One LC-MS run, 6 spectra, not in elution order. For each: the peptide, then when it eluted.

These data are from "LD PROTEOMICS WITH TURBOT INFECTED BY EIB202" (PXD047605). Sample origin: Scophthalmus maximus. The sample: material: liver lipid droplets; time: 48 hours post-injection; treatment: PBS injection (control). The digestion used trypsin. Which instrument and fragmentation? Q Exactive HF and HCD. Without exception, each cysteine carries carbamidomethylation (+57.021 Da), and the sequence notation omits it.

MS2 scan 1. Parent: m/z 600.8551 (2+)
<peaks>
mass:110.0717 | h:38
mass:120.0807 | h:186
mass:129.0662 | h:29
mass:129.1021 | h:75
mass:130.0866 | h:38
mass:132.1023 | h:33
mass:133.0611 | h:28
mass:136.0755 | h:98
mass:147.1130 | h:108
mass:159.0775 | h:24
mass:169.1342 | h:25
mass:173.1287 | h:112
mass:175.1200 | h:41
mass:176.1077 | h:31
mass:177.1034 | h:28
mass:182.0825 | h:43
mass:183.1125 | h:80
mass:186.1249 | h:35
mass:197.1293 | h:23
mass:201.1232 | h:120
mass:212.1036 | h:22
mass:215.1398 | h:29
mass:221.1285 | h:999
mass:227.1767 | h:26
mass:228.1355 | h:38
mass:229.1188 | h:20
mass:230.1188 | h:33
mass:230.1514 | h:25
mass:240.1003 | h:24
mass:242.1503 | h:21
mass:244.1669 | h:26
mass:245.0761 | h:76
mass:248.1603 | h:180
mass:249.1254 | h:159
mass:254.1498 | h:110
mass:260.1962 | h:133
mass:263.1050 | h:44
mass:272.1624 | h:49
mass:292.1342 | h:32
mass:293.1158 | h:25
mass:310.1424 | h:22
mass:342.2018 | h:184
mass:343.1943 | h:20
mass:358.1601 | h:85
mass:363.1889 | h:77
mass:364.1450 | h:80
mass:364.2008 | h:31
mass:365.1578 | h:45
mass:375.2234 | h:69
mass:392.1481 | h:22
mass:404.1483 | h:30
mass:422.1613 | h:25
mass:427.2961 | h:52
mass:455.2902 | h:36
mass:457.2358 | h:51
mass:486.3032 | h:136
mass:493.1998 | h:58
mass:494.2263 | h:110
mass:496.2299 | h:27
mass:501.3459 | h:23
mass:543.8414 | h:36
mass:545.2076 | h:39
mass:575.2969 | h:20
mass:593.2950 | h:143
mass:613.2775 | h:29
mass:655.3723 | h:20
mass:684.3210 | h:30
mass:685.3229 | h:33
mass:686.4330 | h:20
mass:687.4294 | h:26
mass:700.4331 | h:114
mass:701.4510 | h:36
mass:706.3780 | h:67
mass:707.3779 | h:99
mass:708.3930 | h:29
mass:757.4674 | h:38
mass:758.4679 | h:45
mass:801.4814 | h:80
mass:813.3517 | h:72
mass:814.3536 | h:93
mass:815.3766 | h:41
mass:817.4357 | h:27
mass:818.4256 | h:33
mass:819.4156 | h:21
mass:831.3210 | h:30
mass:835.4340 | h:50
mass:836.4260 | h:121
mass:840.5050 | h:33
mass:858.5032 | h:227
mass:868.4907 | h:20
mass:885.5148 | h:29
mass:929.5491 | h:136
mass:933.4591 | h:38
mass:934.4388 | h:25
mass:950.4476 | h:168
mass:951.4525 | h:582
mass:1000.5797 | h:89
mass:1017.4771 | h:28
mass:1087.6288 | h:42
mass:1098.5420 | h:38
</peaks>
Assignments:
m/z 858.50: y8
m/z 342.20: y6-NH3++
m/z 929.55: y9
m/z 486.30: y4
m/z 201.12: b2
m/z 700.43: y6
m/z 173.13: a2
m/z 254.15: b3-H2O
m/z 1000.58: y10
m/z 183.11: b2-H2O
m/z 801.48: y7
m/z 272.16: b3
m/z 175.12: y1
m/z 840.51: y8-H2O
m/z 244.17: a3
m/z 343.19: b4
Possible identities:
1. LSAAGTTLPTLR, probability 90%
Likely also present: TFDEIVMDTK, charge 2, m/z 599.79; its peaks: y1 147.11, y2 248.16, b2 249.13, y3 363.19, y4 494.23, y5 593.30, y6 706.38, y8 950.45
Elution time: 35.6 minutes

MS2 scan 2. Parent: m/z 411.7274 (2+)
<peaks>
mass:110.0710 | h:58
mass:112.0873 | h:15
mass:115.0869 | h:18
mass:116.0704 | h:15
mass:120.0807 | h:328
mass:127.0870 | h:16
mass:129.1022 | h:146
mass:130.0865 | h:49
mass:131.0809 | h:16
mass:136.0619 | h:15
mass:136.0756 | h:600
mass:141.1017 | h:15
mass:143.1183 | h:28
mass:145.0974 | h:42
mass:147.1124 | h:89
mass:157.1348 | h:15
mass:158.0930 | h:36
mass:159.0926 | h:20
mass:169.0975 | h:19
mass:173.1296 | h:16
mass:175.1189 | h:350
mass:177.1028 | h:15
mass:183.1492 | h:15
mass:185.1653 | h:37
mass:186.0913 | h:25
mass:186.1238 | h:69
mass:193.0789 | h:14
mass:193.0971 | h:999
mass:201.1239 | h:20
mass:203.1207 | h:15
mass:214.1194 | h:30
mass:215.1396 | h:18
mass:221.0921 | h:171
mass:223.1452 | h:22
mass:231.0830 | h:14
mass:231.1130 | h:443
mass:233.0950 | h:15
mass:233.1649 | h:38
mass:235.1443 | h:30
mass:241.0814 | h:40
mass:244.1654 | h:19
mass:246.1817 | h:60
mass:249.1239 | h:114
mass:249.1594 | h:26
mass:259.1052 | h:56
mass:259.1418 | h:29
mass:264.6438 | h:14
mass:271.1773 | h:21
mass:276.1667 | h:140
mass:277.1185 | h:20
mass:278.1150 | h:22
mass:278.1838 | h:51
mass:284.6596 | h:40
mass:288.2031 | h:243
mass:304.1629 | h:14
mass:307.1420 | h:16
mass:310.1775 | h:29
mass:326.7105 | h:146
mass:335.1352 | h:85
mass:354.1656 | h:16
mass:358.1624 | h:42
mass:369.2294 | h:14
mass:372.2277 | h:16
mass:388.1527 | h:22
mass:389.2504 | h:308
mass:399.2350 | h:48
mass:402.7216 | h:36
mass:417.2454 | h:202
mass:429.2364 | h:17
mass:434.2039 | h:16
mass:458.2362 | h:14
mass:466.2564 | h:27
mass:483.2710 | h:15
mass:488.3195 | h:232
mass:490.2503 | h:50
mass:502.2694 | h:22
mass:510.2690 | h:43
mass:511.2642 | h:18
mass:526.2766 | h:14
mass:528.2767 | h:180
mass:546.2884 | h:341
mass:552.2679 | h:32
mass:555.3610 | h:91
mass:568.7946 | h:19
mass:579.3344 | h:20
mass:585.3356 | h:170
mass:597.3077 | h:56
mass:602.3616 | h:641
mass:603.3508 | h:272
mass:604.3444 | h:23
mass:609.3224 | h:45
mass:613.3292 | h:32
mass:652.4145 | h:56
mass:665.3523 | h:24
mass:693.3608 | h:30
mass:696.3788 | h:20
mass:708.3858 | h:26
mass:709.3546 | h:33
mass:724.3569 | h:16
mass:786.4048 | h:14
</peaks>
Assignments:
m/z 193.10: a2
m/z 602.36: y5
m/z 136.08: imm Y
m/z 175.12: y1
m/z 389.25: y3
m/z 488.32: y4
m/z 221.09: b2
m/z 585.34: y5-NH3
m/z 276.17: y2
m/z 335.14: b3
m/z 186.12: NV-CO internal
m/z 402.72: precursor-H2O++
m/z 158.09: y1-NH3
m/z 214.12: NV internal
m/z 259.14: y2-NH3
m/z 278.12: YN internal
m/z 215.14: LT internal
m/z 434.20: b4
m/z 307.14: a3
m/z 372.23: y3-NH3
m/z 112.09: imm R-NH3
Possible identities:
1. GYNVLTR, probability 99%
Elution time: 14.7 minutes

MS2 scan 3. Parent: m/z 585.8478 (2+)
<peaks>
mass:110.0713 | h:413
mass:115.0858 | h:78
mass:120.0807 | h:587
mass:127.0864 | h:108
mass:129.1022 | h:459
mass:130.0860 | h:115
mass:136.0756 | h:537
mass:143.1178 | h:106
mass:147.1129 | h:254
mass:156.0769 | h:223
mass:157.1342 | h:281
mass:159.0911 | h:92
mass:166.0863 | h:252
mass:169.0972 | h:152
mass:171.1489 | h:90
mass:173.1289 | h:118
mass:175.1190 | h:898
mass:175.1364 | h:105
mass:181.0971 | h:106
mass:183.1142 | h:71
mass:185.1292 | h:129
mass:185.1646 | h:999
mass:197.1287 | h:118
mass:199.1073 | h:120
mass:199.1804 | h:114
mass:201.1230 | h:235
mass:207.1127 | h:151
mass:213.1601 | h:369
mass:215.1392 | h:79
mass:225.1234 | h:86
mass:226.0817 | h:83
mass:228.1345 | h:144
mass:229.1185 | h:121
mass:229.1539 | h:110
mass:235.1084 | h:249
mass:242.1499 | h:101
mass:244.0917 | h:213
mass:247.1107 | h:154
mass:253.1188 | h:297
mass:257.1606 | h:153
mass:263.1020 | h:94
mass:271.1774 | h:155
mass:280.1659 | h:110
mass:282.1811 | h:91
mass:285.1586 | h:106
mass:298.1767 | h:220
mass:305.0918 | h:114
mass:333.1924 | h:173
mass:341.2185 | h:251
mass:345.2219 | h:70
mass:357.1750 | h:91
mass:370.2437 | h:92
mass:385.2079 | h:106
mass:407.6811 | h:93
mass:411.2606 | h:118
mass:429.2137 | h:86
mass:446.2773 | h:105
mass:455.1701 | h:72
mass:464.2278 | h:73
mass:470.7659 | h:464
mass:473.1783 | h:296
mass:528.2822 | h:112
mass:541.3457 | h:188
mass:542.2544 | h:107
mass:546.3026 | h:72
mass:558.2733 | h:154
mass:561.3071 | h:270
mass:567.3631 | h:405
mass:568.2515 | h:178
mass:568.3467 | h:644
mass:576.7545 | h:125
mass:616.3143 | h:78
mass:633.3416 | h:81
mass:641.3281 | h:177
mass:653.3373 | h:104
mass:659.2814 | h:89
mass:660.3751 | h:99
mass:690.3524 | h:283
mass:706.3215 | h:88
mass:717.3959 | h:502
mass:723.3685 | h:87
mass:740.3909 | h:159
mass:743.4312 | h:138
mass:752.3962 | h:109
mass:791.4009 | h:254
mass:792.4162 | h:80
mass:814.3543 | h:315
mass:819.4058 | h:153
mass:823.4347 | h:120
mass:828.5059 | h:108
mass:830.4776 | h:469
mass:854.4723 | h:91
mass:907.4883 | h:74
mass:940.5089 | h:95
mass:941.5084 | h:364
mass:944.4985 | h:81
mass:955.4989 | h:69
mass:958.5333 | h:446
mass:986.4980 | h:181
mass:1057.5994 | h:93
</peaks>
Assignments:
m/z 185.16: a2
m/z 717.40: y6
m/z 830.48: y7
m/z 470.77: y8-H2O++
m/z 129.10: y1-H2O
m/z 958.53: y8
m/z 213.16: b2
m/z 941.51: y8-NH3
m/z 561.31: y4
m/z 147.11: y1
m/z 341.22: b3
m/z 333.19: y2
m/z 130.09: y1-NH3
m/z 385.21: LGVD internal
m/z 446.28: y3
m/z 660.38: y5
m/z 1057.60: y9
m/z 159.09: imm W
Possible identities:
1. LVQLGVDLWK, probability 99%
Elution time: 61.3 minutes

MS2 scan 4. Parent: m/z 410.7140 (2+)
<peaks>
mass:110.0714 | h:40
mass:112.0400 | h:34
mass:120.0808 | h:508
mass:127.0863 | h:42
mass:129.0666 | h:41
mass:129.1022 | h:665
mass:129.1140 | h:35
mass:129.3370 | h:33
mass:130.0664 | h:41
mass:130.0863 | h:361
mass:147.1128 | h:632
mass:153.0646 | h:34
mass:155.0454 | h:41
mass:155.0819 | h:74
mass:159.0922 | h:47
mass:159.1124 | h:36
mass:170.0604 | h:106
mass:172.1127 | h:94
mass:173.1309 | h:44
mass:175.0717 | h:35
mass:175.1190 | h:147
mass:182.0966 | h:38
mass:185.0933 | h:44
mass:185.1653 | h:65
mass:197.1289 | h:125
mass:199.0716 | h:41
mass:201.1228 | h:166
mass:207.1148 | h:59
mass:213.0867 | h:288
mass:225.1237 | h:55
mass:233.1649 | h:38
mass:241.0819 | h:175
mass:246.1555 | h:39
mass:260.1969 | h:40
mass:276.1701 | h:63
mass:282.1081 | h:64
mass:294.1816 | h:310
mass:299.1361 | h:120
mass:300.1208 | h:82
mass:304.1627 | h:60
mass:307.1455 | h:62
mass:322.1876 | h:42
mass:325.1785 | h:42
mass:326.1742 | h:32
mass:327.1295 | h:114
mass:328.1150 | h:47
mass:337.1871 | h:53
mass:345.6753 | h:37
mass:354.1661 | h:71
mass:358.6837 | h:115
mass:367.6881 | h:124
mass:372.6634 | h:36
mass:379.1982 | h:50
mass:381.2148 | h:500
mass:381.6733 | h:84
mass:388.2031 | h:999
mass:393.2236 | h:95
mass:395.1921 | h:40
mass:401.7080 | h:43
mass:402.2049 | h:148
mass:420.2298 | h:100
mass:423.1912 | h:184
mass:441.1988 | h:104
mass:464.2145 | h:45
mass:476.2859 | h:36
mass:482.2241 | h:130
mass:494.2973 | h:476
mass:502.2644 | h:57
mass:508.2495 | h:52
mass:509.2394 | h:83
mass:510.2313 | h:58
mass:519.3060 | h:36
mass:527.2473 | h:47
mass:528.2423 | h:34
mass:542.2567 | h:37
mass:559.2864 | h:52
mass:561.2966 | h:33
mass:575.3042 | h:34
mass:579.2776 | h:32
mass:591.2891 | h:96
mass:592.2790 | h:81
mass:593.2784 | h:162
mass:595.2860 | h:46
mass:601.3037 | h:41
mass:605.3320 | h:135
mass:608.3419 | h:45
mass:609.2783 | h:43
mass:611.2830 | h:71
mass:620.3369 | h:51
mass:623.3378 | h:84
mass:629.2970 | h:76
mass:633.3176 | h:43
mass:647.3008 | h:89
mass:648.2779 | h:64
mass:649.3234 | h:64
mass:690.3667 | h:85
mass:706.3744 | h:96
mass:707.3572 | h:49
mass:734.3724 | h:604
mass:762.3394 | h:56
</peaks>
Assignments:
m/z 129.10: y1-H2O
m/z 147.11: y1
m/z 120.08: imm F
m/z 381.21: y3
m/z 494.30: y4
m/z 130.09: y1-NH3
m/z 294.18: y2
m/z 213.09: b2
m/z 423.19: b4-NH3
m/z 402.20: precursor-NH3++
m/z 299.14: a3
m/z 327.13: b3
m/z 509.24: b5-H2O
m/z 276.17: y2-H2O
m/z 527.25: b5
m/z 608.34: y5
m/z 185.09: a2
m/z 401.71: precursor-H2O++
m/z 476.29: y4-H2O
m/z 112.04: b1
Possible identities:
1. [Gln->pyro-Glu]-QTNISFK, probability 99%
Elution time: 15.6 minutes

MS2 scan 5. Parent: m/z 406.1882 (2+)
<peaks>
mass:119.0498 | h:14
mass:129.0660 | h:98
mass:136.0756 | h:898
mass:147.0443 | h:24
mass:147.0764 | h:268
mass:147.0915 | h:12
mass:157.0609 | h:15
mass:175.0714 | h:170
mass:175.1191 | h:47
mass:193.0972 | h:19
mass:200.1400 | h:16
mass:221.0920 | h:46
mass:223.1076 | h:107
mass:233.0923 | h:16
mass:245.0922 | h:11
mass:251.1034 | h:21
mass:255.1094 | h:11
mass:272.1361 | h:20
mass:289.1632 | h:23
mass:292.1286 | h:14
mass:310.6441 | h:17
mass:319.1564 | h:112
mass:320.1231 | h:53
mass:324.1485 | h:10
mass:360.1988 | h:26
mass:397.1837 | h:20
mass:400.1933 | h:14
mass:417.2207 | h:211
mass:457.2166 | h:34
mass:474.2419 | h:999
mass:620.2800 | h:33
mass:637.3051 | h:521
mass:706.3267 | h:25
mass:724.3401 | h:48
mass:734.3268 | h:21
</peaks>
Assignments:
m/z 474.24: y5
m/z 136.08: imm Y
m/z 637.31: y6
m/z 147.08: a2
m/z 417.22: y4
m/z 175.07: b2
m/z 319.16: y6++
m/z 223.11: SY-CO internal
m/z 129.07: GA internal
m/z 320.12: b3-H2O
m/z 724.34: y7
m/z 175.12: y1
m/z 221.09: YG internal
m/z 457.22: y5-NH3
m/z 620.28: y6-NH3
m/z 360.20: y3
m/z 706.33: y7-H2O
m/z 289.16: y2
m/z 251.10: SY internal
m/z 272.14: y2-NH3
m/z 397.18: precursor-H2O++
m/z 193.10: YG-CO internal
m/z 310.64: y6-NH3++
m/z 233.09: SY-H2O internal
m/z 157.06: b2-H2O
m/z 400.19: y4-NH3
Possible identities:
1. SSYGGANR, probability 99%
Elution time: 1.5 minutes

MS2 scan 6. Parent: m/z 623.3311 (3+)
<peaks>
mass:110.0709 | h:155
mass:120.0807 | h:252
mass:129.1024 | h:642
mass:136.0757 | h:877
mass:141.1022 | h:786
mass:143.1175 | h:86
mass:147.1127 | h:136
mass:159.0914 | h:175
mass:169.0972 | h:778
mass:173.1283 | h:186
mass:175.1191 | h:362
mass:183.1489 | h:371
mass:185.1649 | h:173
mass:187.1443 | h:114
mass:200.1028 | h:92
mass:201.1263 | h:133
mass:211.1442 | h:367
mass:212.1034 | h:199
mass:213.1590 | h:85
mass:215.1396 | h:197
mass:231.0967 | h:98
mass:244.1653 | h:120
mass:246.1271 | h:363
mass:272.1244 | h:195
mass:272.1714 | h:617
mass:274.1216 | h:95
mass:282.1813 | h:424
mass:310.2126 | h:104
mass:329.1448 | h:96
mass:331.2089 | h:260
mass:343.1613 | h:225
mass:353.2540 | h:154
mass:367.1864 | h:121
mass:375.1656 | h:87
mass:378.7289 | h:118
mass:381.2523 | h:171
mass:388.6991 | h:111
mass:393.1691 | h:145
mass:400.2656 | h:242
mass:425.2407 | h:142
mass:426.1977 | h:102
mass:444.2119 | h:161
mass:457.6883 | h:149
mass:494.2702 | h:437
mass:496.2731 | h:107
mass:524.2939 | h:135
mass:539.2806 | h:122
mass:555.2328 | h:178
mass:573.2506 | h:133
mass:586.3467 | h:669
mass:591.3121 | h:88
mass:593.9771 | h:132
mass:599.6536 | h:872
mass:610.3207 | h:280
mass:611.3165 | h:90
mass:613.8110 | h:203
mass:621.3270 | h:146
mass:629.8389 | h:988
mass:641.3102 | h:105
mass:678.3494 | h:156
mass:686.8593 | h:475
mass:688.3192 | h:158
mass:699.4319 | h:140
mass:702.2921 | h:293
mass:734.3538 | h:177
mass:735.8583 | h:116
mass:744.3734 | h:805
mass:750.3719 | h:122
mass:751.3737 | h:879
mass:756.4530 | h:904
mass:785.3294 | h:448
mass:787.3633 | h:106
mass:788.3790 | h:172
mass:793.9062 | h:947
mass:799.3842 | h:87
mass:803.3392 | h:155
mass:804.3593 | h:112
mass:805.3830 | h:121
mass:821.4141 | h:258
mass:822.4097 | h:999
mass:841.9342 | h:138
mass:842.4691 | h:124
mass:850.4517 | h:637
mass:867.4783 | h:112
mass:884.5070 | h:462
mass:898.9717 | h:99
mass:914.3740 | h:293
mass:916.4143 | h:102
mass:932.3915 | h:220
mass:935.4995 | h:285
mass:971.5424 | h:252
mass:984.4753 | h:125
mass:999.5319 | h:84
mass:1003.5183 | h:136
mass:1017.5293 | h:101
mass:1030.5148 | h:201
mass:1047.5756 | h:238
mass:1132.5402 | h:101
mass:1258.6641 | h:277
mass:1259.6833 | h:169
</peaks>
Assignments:
m/z 629.84: y10++
m/z 793.91: y13++
m/z 756.45: y6
m/z 136.08: imm Y
m/z 599.65: y15+++
m/z 744.37: y12++
m/z 141.10: a2
m/z 169.10: b2
m/z 586.35: y4
m/z 850.45: y14++
m/z 272.17: y2
m/z 686.86: y11++
m/z 884.51: y7
m/z 282.18: b3
m/z 183.15: PL-CO internal
m/z 211.14: PL internal
m/z 175.12: y1
m/z 610.32: b6
m/z 1258.66: y10
m/z 821.41: b8
m/z 400.27: y3
m/z 1047.58: y8
m/z 212.10: NP internal
m/z 159.09: imm W
m/z 185.16: LV-CO internal
m/z 381.25: b4
m/z 678.35: y11-NH3++
m/z 353.25: a4
m/z 621.33: y10-NH3++
m/z 425.24: PLVD internal
m/z 699.43: y5
m/z 841.93: y14-NH3++
m/z 524.29: y8++
m/z 984.48: b9
m/z 539.28: PLVDN internal
m/z 378.73: y6++
m/z 735.86: y12-NH3++
m/z 867.48: y7-NH3
m/z 496.27: b5
m/z 310.21: PLV internal
m/z 426.20: VDNP internal
m/z 898.97: y15++
m/z 329.14: VDN internal
m/z 375.17: PNY internal
m/z 213.16: LV internal
Possible identities:
1. APLVDNPNYQGIWKPR, probability 99%
Elution time: 38.6 minutes